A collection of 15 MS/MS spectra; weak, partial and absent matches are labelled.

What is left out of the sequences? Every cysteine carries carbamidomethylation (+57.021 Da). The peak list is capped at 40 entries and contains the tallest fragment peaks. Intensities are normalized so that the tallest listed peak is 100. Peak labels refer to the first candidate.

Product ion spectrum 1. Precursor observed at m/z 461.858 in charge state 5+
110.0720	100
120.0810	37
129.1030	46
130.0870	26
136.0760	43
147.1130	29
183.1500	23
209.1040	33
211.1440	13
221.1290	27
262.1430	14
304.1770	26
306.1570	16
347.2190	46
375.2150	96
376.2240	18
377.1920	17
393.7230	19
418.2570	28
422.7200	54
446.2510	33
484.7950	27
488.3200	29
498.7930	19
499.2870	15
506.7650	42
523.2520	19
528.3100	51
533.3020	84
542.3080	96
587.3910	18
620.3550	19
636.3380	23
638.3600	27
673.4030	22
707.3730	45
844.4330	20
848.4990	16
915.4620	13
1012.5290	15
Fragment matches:
  147.1130 y1
  262.1430 y2
  523.2520 y4
  636.3380 y5
  707.3730 y6
  844.4330 y7
  422.7200 y7++
  915.4620 y8
  1012.5290 y9
  506.7650 y9++
  304.1770 b2
  375.2150 b3
  446.2510 b4
  393.7230 b7++
  498.7930 b9++
  542.3080 b10++
  129.1030 y1-H2O
  130.0870 y1-NH3
  533.3020 b10-H2O++
  347.2190 a3
  418.2570 a4
  183.1500 int PL-CO
  209.1040 int AH
  211.1440 int PL
  306.1570 int PAH
  377.1920 int PAHA
  638.3600 int PSRPLS
  110.0720 imm. H
  120.0810 imm. F
Proposed peptide: RFAAPSRPLSPLPAHALFNDK
ID confidence: very high, 99%

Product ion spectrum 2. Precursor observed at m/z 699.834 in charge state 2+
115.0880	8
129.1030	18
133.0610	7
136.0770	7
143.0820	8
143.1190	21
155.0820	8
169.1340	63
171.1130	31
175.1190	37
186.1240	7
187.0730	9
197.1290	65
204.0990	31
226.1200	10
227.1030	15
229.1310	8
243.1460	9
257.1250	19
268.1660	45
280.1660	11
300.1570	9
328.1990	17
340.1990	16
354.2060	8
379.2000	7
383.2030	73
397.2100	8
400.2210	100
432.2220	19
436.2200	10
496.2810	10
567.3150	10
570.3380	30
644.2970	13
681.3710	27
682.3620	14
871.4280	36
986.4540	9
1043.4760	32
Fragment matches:
  175.1190 y1
  432.2220 y3
  644.2970 y5
  871.4280 y8
  436.2200 y8++
  986.4540 y9
  1043.4760 y10
  143.0820 b2
  257.1250 b4
  115.0880 a2
  229.1310 a4
  268.1660 int LGP
Proposed peptide: AAGGVGDGLGPDQER
ID confidence: very high, 99%

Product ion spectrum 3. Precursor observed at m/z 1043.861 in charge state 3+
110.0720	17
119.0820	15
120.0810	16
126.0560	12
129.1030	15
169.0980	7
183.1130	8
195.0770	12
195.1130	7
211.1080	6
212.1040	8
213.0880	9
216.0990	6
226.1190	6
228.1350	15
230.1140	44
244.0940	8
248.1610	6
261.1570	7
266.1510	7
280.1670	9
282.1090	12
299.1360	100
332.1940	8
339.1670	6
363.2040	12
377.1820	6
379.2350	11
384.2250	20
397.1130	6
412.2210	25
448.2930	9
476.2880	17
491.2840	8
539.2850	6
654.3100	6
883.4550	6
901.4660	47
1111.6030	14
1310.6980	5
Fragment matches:
  248.1610 y2
  491.2840 y4
  901.4660 y8
  1111.6030 y10
  1310.6980 y24++
  230.1140 b2
  397.1130 b3
  129.1030 y1-H2O
  883.4550 y8-H2O
  212.1040 b2-H2O
  213.0880 b2-NH3
  299.1360 b3-H3PO4
  412.2210 b4-H3PO4
  169.0980 int PA
  195.1130 int PP
  226.1190 int PQ
  266.1510 int PPA
  363.2040 int PPPA
  379.2350 int PPAL
  476.2880 int PPPAL
  539.2850 int PPTDK
  654.3100 int PPTDKD
  110.0720 imm. H
Proposed peptide: TQS[Phospho]LPPPALPQLVAEQHMPIPPTDKDTK
ID confidence: high, 90%

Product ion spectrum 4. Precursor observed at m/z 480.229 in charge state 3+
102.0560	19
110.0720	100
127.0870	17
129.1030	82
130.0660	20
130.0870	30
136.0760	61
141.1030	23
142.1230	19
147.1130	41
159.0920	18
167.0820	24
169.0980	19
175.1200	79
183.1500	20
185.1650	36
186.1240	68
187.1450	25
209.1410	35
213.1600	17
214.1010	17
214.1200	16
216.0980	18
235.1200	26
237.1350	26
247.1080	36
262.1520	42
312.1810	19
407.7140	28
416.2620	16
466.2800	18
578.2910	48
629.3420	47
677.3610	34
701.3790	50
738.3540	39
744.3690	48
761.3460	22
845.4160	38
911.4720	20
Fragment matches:
  175.1200 y1
  312.1810 y2
  738.3540 y6
  216.0980 b2
  102.0560 imm. E
  110.0720 imm. H
  159.0920 imm. W
Proposed peptide: TNTPWTPAEEHR
ID confidence: high, 90%

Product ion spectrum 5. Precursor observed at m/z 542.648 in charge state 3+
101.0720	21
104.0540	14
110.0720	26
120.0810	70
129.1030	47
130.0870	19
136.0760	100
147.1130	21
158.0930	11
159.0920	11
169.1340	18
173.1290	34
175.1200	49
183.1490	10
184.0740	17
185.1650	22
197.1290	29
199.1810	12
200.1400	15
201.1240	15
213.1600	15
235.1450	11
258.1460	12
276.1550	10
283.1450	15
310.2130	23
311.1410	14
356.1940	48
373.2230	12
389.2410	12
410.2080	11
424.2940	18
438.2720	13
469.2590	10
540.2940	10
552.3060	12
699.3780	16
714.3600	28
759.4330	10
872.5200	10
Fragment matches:
  147.1130 y1
  276.1550 y2
  389.2410 y3
  552.3060 y4
  699.3780 y5
  424.2940 b4
  129.1030 y1-H2O
  130.0870 y1-NH3
  258.1460 y2-H2O
  310.2130 int PVL
  410.2080 int YVF
  438.2720 int PVLQ
  101.0720 imm. Q
  120.0810 imm. F
  136.0760 imm. Y
Proposed peptide: KVPVLQYVFYLEK
ID confidence: very high, 99%

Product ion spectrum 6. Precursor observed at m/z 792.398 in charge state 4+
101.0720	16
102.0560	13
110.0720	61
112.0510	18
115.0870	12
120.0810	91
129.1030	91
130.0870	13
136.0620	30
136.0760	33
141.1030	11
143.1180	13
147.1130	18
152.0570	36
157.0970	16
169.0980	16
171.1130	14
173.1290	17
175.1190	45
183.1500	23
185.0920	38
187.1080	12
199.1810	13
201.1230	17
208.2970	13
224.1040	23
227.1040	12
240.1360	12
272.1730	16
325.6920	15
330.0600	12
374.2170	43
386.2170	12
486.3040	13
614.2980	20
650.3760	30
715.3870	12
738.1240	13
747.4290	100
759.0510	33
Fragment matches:
  175.1190 y1
  650.3760 y5
  325.6920 y5++
  747.4290 y6
  374.2170 y6++
  185.0920 b2
  157.0970 a2
  101.0720 imm. Q
  102.0560 imm. E
  110.0720 imm. H
Proposed peptide: SPS[Phospho]PGAELDVTEIQHLHSSQILPPHIQR
ID confidence: very low, 30%
Runners-up: SPSPGAELDVTEIQHLHS[Phospho]SQILPPHIQR, very low, 10%; SPSPGAELDVTEIQHLHSS[Phospho]QILPPHIQR, very low, 5%; S[Phospho]PSPGAELDVTEIQHLHSSQILPPHIQR, very low, 5%
The doubt is over which residue is modified.

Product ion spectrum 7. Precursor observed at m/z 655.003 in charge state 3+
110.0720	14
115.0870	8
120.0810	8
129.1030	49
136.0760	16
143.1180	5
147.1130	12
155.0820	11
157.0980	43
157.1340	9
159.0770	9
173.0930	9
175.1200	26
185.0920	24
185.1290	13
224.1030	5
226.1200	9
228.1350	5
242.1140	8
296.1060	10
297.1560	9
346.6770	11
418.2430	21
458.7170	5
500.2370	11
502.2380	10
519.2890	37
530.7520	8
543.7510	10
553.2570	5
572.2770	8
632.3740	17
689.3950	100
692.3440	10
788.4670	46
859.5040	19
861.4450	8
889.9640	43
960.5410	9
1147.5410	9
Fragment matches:
  175.1200 y1
  418.2430 y4
  519.2890 y5
  632.3740 y6
  689.3950 y7
  788.4670 y8
  859.5040 y9
  960.5410 y10
  861.4450 y17++
  889.9640 y18++
  185.0920 b2
  242.1140 b3
  572.2770 b6
  502.2380 b10++
  224.1030 b3-H2O
  543.7510 b11-H2O++
  157.0980 a2
  155.0820 int PG
  159.0770 int TG
  173.0930 int TA
  228.1350 int AVG
  136.0760 imm. Y
Proposed peptide: SPGSSRPGYNTAVGLTGVSR
ID confidence: very high, 99%

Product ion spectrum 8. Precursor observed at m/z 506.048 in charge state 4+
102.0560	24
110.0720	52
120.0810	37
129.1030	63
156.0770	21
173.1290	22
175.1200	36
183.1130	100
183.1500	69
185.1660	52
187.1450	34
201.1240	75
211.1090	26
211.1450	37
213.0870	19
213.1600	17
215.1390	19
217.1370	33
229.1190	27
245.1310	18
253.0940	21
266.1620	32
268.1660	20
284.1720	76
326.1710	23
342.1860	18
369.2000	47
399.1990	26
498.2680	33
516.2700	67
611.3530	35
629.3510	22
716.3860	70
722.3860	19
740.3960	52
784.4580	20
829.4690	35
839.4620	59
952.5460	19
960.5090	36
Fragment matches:
  284.1720 y2
  399.1990 y3
  498.2680 y4
  611.3530 y5
  740.3960 y6
  839.4620 y7
  952.5460 y8
  213.1600 b2
  784.4580 b8
  129.1030 y1-H2O
  266.1620 y2-H2O
  722.3860 y6-H2O
  185.1660 a2
  102.0560 imm. E
  110.0720 imm. H
Proposed peptide: VLKLEGGSLATIVEIVDHK
ID confidence: very high, 99%

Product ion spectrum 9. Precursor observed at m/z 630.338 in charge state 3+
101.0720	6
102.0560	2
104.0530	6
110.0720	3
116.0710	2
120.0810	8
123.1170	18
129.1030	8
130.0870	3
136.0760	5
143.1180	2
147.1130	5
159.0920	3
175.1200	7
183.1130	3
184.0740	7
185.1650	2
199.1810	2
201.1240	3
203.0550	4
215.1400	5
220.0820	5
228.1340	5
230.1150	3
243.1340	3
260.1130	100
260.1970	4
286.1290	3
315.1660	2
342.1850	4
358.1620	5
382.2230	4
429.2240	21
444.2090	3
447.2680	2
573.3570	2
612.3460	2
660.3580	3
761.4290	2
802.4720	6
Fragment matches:
  147.1130 y1
  260.1970 y2
  573.3570 y5
  802.4720 y7
  243.1340 b2
  358.1620 b3
  129.1030 y1-H2O
  130.0870 y1-NH3
  215.1400 a2
  101.0720 imm. Q
  102.0560 imm. E
  104.0530 imm. M
Proposed peptide: IEDMLMQLLTQVDVLK
ID confidence: high, 90%

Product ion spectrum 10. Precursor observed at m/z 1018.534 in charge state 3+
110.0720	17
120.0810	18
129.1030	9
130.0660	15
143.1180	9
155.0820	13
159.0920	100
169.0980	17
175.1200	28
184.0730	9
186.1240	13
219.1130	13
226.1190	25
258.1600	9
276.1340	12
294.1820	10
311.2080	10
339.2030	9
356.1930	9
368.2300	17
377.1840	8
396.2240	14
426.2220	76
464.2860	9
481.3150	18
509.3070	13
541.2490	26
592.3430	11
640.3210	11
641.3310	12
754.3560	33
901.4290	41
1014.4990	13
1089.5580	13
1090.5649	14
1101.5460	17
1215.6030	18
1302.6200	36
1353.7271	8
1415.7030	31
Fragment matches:
  175.1200 y1
  426.2220 y4
  541.2490 y5
  640.3210 y6
  754.3560 y7
  901.4290 y8
  1014.4990 y9
  1101.5460 y10
  1215.6030 y11
  1302.6200 y12
  1415.7030 y13
  396.2240 b5
  509.3070 b6
  592.3430 b7-H2O
  143.1180 a2
  368.2300 a5
  481.3150 a6
  155.0820 int GP
  169.0980 int PA
  219.1130 int FA
  226.1190 int GPA
  276.1340 int GFA
  339.2030 int LGPA
  377.1840 int TGFA
  110.0720 imm. H
  120.0810 imm. F
  159.0920 imm. W
Proposed peptide: GLGPALTGFALLGGGAWVLSNSLFNVDGGHR
ID confidence: high, 90%

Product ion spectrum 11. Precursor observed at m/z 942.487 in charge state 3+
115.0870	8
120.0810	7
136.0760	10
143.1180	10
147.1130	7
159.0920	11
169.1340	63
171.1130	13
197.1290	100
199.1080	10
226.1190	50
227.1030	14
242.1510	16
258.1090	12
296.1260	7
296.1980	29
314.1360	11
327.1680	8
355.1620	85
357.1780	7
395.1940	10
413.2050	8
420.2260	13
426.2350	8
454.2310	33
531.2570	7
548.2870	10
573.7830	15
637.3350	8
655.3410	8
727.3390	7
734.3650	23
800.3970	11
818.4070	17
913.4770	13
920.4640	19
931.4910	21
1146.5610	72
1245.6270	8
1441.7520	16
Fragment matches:
  147.1130 y1
  420.2260 y3
  548.2870 y4
  734.3650 y5
  920.4640 y7
  1146.5610 y9
  573.7830 y9++
  1245.6270 y10
  1441.7520 y12
  171.1130 b2
  242.1510 b3
  655.3410 b8
  818.4070 b9
  931.4910 b10
  531.2570 y4-NH3
  637.3350 b8-H2O
  800.3970 b9-H2O
  913.4770 b10-H2O
  143.1180 a2
  169.1340 int VP-CO
  197.1290 int VP
  199.1080 int PE-CO
  226.1190 int PQ
  227.1030 int PE
  258.1090 int QE
  296.1260 int PES-H2O
  296.1980 int VPV
  314.1360 int PES
  355.1620 int PQE
  357.1780 int QEV
  413.2050 int VPES
  454.2310 int PQEV
  727.3390 int PESVWQ
  136.0760 imm. Y
  159.0920 imm. W
Proposed peptide: GLAADGGLYIPQEVPVVPESVWQSWK
ID confidence: very high, 99%

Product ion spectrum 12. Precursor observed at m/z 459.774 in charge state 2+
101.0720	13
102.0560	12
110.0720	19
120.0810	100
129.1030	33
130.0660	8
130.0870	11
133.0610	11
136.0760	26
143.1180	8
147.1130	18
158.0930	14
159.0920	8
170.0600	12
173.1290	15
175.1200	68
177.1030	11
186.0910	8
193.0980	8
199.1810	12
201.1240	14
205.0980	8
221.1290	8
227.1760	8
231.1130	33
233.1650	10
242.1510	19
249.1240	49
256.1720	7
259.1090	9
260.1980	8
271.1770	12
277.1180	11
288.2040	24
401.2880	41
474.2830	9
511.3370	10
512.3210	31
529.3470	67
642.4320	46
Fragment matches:
  175.1200 y1
  288.2040 y2
  401.2880 y3
  529.3470 y4
  642.4320 y5
  277.1180 b2
  158.0930 y1-NH3
  271.1770 y2-NH3
  511.3370 y4-H2O
  512.3210 y4-NH3
  259.1090 b2-H2O
  102.0560 a1
  249.1240 a2
  199.1810 int LL-CO
  227.1760 int LL
  242.1510 int IQ
  101.0720 imm. Q
  120.0810 imm. F
Proposed peptide: EFIQLLR
ID confidence: very high, 99%

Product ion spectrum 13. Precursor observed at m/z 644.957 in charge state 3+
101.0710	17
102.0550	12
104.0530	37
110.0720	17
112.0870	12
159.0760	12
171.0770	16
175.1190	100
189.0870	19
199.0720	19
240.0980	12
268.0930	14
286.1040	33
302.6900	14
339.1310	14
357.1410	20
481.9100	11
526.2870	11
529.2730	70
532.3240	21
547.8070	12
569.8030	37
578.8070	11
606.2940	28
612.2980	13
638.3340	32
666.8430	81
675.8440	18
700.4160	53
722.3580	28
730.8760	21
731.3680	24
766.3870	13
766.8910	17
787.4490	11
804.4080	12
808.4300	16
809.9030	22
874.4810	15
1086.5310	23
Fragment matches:
  175.1190 y1
  529.2730 y5
  808.4300 y8-H3PO4
  526.2870 y10-H3PO4++
  569.8030 y11-H3PO4++
  638.3340 y12-H3PO4++
  666.8430 y13-H3PO4++
  730.8760 y14-H3PO4++
  766.3870 y15-H3PO4++
  809.9030 y16-H3PO4++
  199.0720 b2-H2O
  286.1040 b3-H2O
  357.1410 b4-H2O
  102.0550 a1
  189.0870 a2
  612.2980 prec-H3PO4+++
  159.0760 int SA
  101.0710 imm. Q
  110.0720 imm. H
  112.0870 imm. R-NH3
  766.8910 y15-H3PO4++ isotope
Proposed peptide: ESSAQGHSSRPIS[Phospho]PAADR
ID confidence: very high, 98%

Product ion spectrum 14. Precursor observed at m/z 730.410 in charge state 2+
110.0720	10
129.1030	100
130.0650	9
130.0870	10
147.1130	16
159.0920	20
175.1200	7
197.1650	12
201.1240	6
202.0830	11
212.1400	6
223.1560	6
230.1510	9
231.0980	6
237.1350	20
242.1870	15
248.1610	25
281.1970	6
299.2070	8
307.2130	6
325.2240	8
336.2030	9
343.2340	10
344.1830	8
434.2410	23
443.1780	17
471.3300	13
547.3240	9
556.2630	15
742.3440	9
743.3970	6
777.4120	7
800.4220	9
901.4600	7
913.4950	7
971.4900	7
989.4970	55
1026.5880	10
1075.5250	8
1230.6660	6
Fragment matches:
  147.1130 y1
  248.1610 y2
  434.2410 y3
  547.3240 y4
  777.4120 y6
  989.4970 y8
  1230.6660 y10
  230.1510 b2
  343.2340 b3
  471.3300 b4
  913.4950 b8
  1026.5880 b9
  129.1030 y1-H2O
  130.0870 y1-NH3
  971.4900 y8-H2O
  212.1400 b2-H2O
  325.2240 b3-H2O
  231.0980 int TE
  242.1870 int LK
  344.1830 int TEI
  443.1780 int PDTE
  556.2630 int PDTEI
  742.3440 int PDTEIW
  159.0920 imm. W
Proposed peptide: KTLKPDTEIWTK
ID confidence: very high, 99%

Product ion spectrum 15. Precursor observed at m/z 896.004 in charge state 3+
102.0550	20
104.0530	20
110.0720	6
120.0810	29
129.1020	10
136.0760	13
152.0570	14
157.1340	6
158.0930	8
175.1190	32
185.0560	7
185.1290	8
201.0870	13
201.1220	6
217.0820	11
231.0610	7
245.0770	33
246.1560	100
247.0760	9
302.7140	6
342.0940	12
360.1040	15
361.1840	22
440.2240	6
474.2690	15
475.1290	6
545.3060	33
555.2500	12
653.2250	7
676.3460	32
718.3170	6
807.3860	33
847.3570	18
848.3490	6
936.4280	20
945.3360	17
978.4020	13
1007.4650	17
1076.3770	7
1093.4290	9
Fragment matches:
  175.1190 y1
  246.1560 y2
  361.1840 y3
  474.2690 y4
  545.3060 y5
  676.3460 y6
  807.3860 y7
  936.4280 y8
  1007.4650 y9
  653.2250 b5
  945.3360 b7
  1076.3770 b8
  158.0930 y1-NH3
  440.2240 b4-H3PO4
  555.2500 b5-H3PO4
  718.3170 b6-H3PO4
  847.3570 b7-H3PO4
  978.4020 b8-H3PO4
  1093.4290 b9-H3PO4
  157.1340 int AL-CO
  185.1290 int AL
  201.0870 int EA
  217.0820 int DE-CO
  231.0610 int DD
  245.0770 int DE
  247.0760 int MD
  342.0940 int DED-H2O
  360.1040 int DED
  475.1290 int DEDD
  102.0550 imm. E
  104.0530 imm. M
  136.0760 imm. Y
Proposed peptide: DRVS[Phospho]DYEMDEDDEAEMMALDAR
ID confidence: very high, 99%

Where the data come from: Sample source (organism): Neurospora crassa. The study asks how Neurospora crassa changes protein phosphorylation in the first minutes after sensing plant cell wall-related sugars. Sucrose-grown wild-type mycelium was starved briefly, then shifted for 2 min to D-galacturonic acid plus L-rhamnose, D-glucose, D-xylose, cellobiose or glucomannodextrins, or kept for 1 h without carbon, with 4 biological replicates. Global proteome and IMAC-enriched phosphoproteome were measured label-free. Protein digestion was performed with trypsin. The data come from Q Exactive.